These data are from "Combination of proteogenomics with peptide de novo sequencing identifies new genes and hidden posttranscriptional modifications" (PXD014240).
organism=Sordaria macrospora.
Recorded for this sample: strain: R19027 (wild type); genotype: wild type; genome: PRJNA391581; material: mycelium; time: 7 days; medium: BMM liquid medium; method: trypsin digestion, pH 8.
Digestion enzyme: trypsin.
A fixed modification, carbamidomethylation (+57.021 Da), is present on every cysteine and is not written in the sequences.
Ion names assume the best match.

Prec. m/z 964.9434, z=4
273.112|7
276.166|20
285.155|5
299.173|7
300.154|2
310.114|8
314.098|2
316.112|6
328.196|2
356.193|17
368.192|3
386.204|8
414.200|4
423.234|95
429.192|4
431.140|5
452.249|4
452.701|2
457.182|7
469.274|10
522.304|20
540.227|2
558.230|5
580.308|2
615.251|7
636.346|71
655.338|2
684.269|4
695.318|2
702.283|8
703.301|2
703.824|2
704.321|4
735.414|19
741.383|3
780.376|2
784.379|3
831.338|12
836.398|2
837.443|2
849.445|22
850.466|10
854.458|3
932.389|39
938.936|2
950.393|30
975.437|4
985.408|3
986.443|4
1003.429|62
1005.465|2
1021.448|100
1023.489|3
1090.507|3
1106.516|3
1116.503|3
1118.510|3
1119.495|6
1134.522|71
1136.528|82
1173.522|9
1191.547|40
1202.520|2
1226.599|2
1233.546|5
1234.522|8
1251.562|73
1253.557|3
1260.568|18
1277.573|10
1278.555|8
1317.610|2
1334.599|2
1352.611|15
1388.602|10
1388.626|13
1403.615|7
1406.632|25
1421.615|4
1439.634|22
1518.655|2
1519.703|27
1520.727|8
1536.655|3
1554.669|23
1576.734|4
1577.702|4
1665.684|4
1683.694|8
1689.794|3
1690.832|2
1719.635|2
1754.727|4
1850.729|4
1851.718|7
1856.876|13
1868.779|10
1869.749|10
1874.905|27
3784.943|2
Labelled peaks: 276.166 = y2 +TR, 423.234 = y3 +F, 522.304 = y4 +V, 636.346 = y5 +N, 735.414 = y6 +V, 849.445 = y7 +N, 1136.528 = y10 +N[Deamidated]GD, 1251.562 = y11 +D, 1352.611 = y12 +T, 1439.634 = y13 +S, 1554.669 = y14 +D, 1683.694 = y15 +E, 1754.727 = y16 +A, 1869.749 = y17 +D, 310.114 = b3 +DGH, 457.182 = b4 +F, 558.230 = b5 +T, 615.251 = b6 +G, 702.283 = b7 +S, 950.393 = b9 +FT, 1021.448 = b10 +A, 1134.522 = b11 +L, 1191.547 = b12 +G, 1278.555 = b13 +S, 1406.632 = b14 +Q, 703.824 = b14^2, 1519.703 = b15 +I, 1576.734 = b16 +G, 1689.794 = b17 +L, 1874.905 = b19 +NA, 1118.510 = y10-H2O, 1119.495 = y10-NH3, 1233.546 = y11-H2O, 1234.522 = y11-NH3, 1334.599 = y12-H2O, 1421.615 = y13-H2O, 1536.655 = y14-H2O, 1665.684 = y15-H2O, 540.227 = b5-H2O, 684.269 = b7-H2O, 831.338 = b8-H2O, 932.389 = b9-H2O, 1003.429 = b10-H2O, 1116.503 = b11-H2O, 1173.522 = b12-H2O, 1260.568 = b13-H2O, 1388.626 = b14-H2O, 695.318 = b14-NH3^2, 836.398 = b17-H2O^2, 1856.876 = b19-H2O, 285.155 = internal GLN, 299.173 = internal QIG, 300.154 = internal AID, 316.112 = internal DAE, 356.193 = internal GLNA, 386.204 = internal LGSQ, 414.200 = internal NAID, 431.140 = internal DAED
Possible sequences:
1. DGHFTGSFTALGSQIGLNAIDAEDSTDN[Deamidated]GDNVNVFTR (prob. 0.75)
Measured neutral mass: 3855.744 Da